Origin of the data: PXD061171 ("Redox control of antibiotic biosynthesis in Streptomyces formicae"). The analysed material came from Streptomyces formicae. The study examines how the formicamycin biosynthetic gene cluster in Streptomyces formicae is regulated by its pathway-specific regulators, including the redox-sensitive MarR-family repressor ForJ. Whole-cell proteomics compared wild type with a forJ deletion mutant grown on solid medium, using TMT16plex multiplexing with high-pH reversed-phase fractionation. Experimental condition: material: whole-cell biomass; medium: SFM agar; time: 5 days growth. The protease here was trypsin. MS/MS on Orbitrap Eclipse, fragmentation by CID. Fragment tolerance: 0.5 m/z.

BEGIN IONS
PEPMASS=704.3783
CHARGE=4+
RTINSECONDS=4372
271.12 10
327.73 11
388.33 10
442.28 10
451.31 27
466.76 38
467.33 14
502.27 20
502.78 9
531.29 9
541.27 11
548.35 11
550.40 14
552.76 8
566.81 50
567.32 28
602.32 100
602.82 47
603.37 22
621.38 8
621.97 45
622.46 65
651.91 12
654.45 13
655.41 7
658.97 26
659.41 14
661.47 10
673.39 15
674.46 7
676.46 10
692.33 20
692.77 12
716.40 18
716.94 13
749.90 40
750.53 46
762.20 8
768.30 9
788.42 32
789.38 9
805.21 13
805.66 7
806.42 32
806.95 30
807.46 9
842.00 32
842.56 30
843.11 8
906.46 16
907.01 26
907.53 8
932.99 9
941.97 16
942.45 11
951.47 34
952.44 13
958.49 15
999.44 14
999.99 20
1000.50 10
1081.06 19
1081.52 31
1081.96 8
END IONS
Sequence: [TMTpro]-HVLYDAEALDK[TMTpro]YDAAEIGGR
Certainty: 0.99
Modified residues: a TMTpro tag on the N-terminus and a TMTpro tag on K11 | Molecular formula: C113[13C]14H198N28[15N]4O39 | Calculated monoisotopic mass: 2813.4845 Da | Mass error: -0.1 ppm | Bonds covered: 15 of 19 | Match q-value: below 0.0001 | Protein match: Helix-turn-helix domain-containing protein (KY5_2583, A0A291Q794) | Residues: 40-59 | Protein's organism: Streptomyces formicae | Residues whose order the peaks leave open: E16-R20
Ion assignments:
y3-18 or b2^2: 271.12
b3^2: 327.73
b1: 442.28
b5^2: 466.76
b6^2: 502.27
y5: 531.29
b2: 541.27
b7^2: 566.81
y6: 602.32
b11^3 or y15-18^3: 622.46
b3: 654.45
b9^2: 658.97
y7: 673.39
y7 isotope: 674.46
y10^2: 692.33
b10^2: 716.40
y11^2: 749.90
y8: 788.42
y8 isotope: 789.38
y12^2: 806.42
y13^2: 842.00
y14^2: 906.46
b11^2 or y15-18^2: 932.99
y15^2: 941.97
y9: 951.47
y9 isotope: 952.44
y16^2: 999.99
y17^2: 1081.52